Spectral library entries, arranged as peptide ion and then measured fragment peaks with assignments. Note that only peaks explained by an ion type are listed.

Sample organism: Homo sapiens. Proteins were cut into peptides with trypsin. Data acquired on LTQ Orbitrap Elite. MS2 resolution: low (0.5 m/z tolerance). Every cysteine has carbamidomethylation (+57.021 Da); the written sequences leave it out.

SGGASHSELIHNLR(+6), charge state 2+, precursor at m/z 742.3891
> 294.17|0.08 (y2)
> 408.19|0.20 (y3)
> 469.16|0.09 (a6)
> 479.20|0.16 (b6-H2O)
> 480.14|0.04 (b6-H2O iso1)
> 497.17|0.15 (b6)
> 545.27|0.73 (y4)
> 546.25|0.16 (y4 iso1)
> 554.09|0.18 (y9-H2O++)
> 562.81|0.24 (y9++)
> 584.27|0.12 (b7)
> 597.48|0.11 (y10-H2O++)
> 606.55|0.29 (y10++)
> 658.45|0.38 (y5)
> 670.72|0.27 (y12++)
> 713.37|0.17 (b8)
> 733.70|1.00 (precursor-H2O++)
> 771.57|0.26 (y6)
> 808.32|0.07 (b9-H2O)
> 826.40|0.25 (b9)
> 827.37|0.09 (b9 iso1)
> 900.60|0.31 (y7)
> 901.61|0.11 (y7 iso1)
> 939.52|0.39 (b10)
> 940.50|0.13 (b10 iso1)
> 969.61|0.04 (y8-H2O)
> 987.67|0.68 (y8)
> 988.65|0.25 (y8 iso1)
> 1076.61|0.15 (b11)
> 1077.76|0.06 (b11 iso1)
> 1124.69|0.14 (y9)
> 1125.68|0.09 (y9 iso1)
> 1190.69|0.06 (b12)
> 1211.68|0.06 (y10)
> 1212.77|0.05 (y10 iso1)
> 1303.71|0.05 (b13)
Reliability: 0.99

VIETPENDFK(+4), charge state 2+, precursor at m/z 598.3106
> 185.04|0.15 (a2)
> 298.10|0.08 (y2)
> 342.11|0.08 (b3)
> 377.06|0.10 (y6++)
> 443.18|0.20 (b4)
> 483.25|0.12 (y8-H2O++)
> 548.94|0.19 (y9++)
> 589.22|1.00 (precursor-H2O++)
> 656.21|0.05 (y5)
> 753.33|0.48 (y6)
> 854.38|0.35 (y7)
> 855.28|0.04 (y7 iso1)
> 898.33|0.08 (b8)
> 965.44|0.14 (y8-H2O)
> 983.42|0.90 (y8)
> 984.45|0.08 (y8 iso1)
Reliability: 0.99